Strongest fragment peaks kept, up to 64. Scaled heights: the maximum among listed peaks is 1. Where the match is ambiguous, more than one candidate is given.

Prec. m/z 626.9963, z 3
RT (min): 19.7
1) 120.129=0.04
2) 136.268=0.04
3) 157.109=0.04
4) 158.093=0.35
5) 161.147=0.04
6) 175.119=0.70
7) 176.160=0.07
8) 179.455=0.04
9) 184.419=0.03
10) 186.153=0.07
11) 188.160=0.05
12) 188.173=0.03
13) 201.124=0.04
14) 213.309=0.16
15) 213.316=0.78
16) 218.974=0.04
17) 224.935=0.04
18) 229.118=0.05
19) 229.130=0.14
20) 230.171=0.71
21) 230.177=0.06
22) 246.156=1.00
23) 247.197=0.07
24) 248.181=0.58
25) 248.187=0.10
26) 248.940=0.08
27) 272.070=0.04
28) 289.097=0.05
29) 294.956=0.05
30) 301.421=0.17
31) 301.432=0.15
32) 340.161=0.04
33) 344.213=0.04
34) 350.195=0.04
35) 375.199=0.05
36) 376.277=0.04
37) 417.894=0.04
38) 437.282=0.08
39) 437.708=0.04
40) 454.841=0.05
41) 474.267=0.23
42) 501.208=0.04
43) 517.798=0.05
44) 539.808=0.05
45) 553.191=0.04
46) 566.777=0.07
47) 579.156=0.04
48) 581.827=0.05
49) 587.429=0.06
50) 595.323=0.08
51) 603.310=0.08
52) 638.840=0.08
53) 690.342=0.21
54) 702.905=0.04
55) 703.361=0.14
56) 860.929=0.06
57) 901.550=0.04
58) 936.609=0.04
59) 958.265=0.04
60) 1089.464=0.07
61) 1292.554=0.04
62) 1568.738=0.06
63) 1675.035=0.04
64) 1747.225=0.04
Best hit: (+229.16)-K(+229.16)GEQC(+57.02)QSEVEAR (almost certain)
Mods: a TMT 6/10/11-plex tag on the N-terminus, a TMT 6/10/11-plex tag on K1 and carbamidomethylation on C5; Monoisotopic mass: 1877.9671 Da; Precursor error: -0.0 ppm; Intensity explained: 53%; Cleavages seen: 8 of 11; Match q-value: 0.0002; Protein match: Ankyrin repeat domain-containing protein 26 (Ankrd26, Q811D2); Protein's organism: Mus musculus; Measured neutral mass: 1877.967 Da; Order not fixed by the main ion series: G2-Q4, C5-Q6
Peak assignments:
1) 120.129=0.04 unassigned
2) 136.268=0.04 unassigned
3) 157.109=0.04 y1-H2O
4) 158.093=0.35 y1-NH3
5) 161.147=0.04 unassigned
6) 175.119=0.70 y1
7) 176.160=0.07 unassigned
8) 179.455=0.04 unassigned
9) 184.419=0.03 unassigned
10) 186.153=0.07 unassigned
11) 188.160=0.05 unassigned
12) 188.173=0.03 unassigned
13) 201.124=0.04 int EV-CO
14) 213.309=0.16 unassigned
15) 213.316=0.78 unassigned
16) 218.974=0.04 unassigned
17) 224.935=0.04 unassigned
18) 229.118=0.05 int EV
19) 229.130=0.14 y2-NH3
20) 230.171=0.71 cleaved tag
21) 230.177=0.06 unassigned
22) 246.156=1.00 y2
23) 247.197=0.07 unassigned
24) 248.181=0.58 unassigned
25) 248.187=0.10 unassigned
26) 248.940=0.08 unassigned
27) 272.070=0.04 unassigned
28) 289.097=0.05 int QC(+57.02)
29) 294.956=0.05 unassigned
30) 301.421=0.17 unassigned
31) 301.432=0.15 unassigned
32) 340.161=0.04 unassigned
33) 344.213=0.04 unassigned
34) 350.195=0.04 unassigned
35) 375.199=0.05 y3
36) 376.277=0.04 unassigned
37) 417.894=0.04 unassigned
38) 437.282=0.08 unassigned
39) 437.708=0.04 unassigned
40) 454.841=0.05 unassigned
41) 474.267=0.23 y4
42) 501.208=0.04 unassigned
43) 517.798=0.05 unassigned
44) 539.808=0.05 unassigned
45) 553.191=0.04 unassigned
46) 566.777=0.07 unassigned
47) 579.156=0.04 unassigned
48) 581.827=0.05 unassigned
49) 587.429=0.06 b1
50) 595.323=0.08 b6++
51) 603.310=0.08 y5
52) 638.840=0.08 b7++
53) 690.342=0.21 y6
54) 702.905=0.04 unassigned
55) 703.361=0.14 b8++
56) 860.929=0.06 unassigned
57) 901.550=0.04 b4
58) 936.609=0.04 unassigned
59) 958.265=0.04 unassigned
60) 1089.464=0.07 y9-NH3
61) 1292.554=0.04 y11
62) 1568.738=0.06 unassigned
63) 1675.035=0.04 unassigned
64) 1747.225=0.04 unassigned

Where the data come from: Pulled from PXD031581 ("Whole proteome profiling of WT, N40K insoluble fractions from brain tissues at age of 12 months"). Biological source: Mus musculus. Sample details: run type: fraction series; material: hippocampus; time: 12 months of age; extract: RIPA-insoluble fraction (8 M urea, 2% SDS); tmt mix: wild type and N40K transgenic; fraction: 35. Proteolysis: trypsin. Spectra were recorded on Q Exactive HF using HCD fragmentation.